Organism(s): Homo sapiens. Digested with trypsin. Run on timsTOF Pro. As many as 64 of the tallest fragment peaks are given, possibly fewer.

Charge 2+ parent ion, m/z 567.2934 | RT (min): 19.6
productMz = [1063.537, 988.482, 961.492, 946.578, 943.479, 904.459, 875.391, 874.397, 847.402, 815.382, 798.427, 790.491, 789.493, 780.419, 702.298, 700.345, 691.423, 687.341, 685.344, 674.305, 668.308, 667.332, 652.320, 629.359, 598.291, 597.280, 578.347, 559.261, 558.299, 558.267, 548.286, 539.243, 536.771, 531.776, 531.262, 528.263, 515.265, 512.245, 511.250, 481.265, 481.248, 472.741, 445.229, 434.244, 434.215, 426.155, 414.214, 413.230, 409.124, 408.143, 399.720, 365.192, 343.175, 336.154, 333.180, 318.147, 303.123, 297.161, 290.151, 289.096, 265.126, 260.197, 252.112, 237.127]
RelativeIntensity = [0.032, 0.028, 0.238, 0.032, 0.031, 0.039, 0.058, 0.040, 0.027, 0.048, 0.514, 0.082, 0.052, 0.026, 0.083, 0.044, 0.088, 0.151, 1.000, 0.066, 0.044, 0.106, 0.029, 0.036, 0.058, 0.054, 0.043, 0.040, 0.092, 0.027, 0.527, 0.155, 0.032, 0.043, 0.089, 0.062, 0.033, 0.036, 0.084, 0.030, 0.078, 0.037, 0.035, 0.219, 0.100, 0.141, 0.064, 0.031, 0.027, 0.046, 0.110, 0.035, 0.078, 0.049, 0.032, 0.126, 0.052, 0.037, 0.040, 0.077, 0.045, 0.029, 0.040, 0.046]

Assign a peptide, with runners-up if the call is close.
ATYIHNC(pam)LK, very high, 99%

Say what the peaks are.
y2 260.197, y3 434.244, y4 548.286, y5 685.344, y5(2+) 343.175, y6 798.427, y6(2+) 399.720, y7 961.492, y7(2+) 481.248, y8(2+) 531.776, b3 336.154, b6 700.345, b7 874.397, y4-17 531.262, y5-17 668.308, y7-17(2+) 472.741, b3-18 318.147, int(NC(pam)) 289.096, int(IHN) 365.192, int(YIH) 414.214, int(HNC(pam)) 426.155, int(TYIH) 515.265, int(IHNC(pam)) 539.243

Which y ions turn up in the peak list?
y2, y3, y4, y5, y6, y7 and y8.

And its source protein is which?
Vacuolar protein sorting-associated protein VTA1 homolog (VTA1, Q9NP79), residues 149 to 157.

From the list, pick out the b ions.
b3, b6 and b7.

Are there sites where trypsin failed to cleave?
None present.